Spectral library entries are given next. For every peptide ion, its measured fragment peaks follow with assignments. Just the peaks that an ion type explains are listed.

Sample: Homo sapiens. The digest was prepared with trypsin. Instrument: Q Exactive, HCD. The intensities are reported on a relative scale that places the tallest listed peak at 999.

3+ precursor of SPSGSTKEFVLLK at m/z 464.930
<peaks>
101.108:24 "K immonium"
102.055:89 "E immonium"
120.081:278 "F immonium"
129.102:999 "y1-H2O"
130.086:474 "y1-NH3"
145.060:37 "int. SG"
147.113:678 "y1"
157.097:742 "a2"
185.092:421 "b2"
212.139:26 "int. TK-H2O"
219.149:33 "int. FV-CO"
224.103:33 "int. PSG-H2O"
230.150:68 "int. TK"
242.113:25 "int. PSG"
242.186:76 "y2-H2O"
247.144:60 "int. FV"
254.112:25 "b3-H2O"
260.197:378 "y2"
272.124:37 "b3"
277.117:24 "int. EF"
329.145:37 "b4"
360.227:62 "int. FVL"
373.280:251 "y3"
376.187:37 "int. EFV"
435.918:466 "y12 3+"
438.782:26 "y7 2+"
472.349:99 "y4"
489.268:26 "int. EFVL"
489.305:25 "y8 2+"
532.819:72 "y9 2+"
552.323:34 "y10-H2O 2+"
561.331:215 "y10 2+"
595.840:163 "y11-H2O 2+"
604.847:682 "y11 2+"
619.417:252 "y5"
653.374:140 "y12 2+"
748.460:299 "y6"
876.548:74 "y7"
921.423:24 "b9"
977.599:38 "y8"
1020.497:26 "b10"
1208.685:29 "y11"
</peaks>
Estimated probability: 99%

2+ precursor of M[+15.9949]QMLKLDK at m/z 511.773
<peaks>
101.071:138 "Q immonium"
101.108:28 "K immonium"
104.053:56 "M immonium"
129.102:999 "y1-H2O"
130.086:295 "y1-NH3"
147.113:391 "y1"
212.103:143 "b2-CH4SO"
244.129:39 "y2-H2O"
259.074:90 "b2-NH3"
262.140:271 "y2"
276.101:272 "b2"
343.144:79 "b3-CH4SO"
355.269:28 "int. LKL"
357.212:71 "y3-H2O"
373.226:28 "int. MLK"
375.223:314 "y3"
407.141:209 "b3"
429.249:30 "y7-H2O 2+"
429.741:62 "y7-NH3 2+"
470.296:49 "int. LKLD"
479.773:290 "parent-CH4SO 2+"
485.307:34 "y4-H2O"
486.311:92 "int. MLKL"
502.764:28 "parent-H2O 2+"
503.318:183 "y4"
520.226:51 "b4"
598.391:30 "y5-H2O"
616.402:256 "y5"
697.402:35 "b6-CH4SO"
729.429:31 "y6-H2O"
747.442:530 "y6"
812.431:70 "b7-CH4SO"
858.475:175 "y7-NH3"
875.501:85 "y7"
</peaks>
Estimated probability: 99%

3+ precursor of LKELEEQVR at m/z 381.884
<peaks>
101.071:138 "Q immonium"
102.055:690 "E immonium"
112.087:62 "R-NH3 immonium"
158.092:207 "y1-NH3"
175.119:999 "y1"
215.139:172 "int. EL-CO"
225.123:92 "int. EL-H2O"
240.098:127 "int. EQ-H2O"
240.134:279 "int. KE-H2O"
241.082:134 "int. EE-H2O"
242.186:179 "b2"
243.134:99 "int. EL"
257.161:126 "y2-NH3"
258.109:62 "int. EQ"
258.144:106 "int. KE"
259.092:49 "int. EE"
274.187:755 "y2"
343.234:173 "a3"
353.218:201 "b3-H2O"
371.228:371 "b3"
372.176:80 "int. ELE"
384.236:95 "y3-H2O"
385.219:504 "y3-NH3"
402.246:858 "y3"
456.318:57 "a4"
484.313:103 "b4"
500.270:176 "int. KELE"
506.774:176 "y8-H2O 2+"
507.268:180 "y8-NH3 2+"
513.278:333 "y4-H2O"
514.266:94 "y4-NH3"
515.780:206 "y8 2+"
531.288:883 "y4"
613.355:92 "b5"
642.319:237 "y5-H2O"
660.331:224 "y5"
755.404:93 "y6-H2O"
756.391:85 "y6-NH3"
773.414:262 "y6"
884.447:195 "y7-H2O"
902.456:218 "y7"
</peaks>
Estimated probability: 99%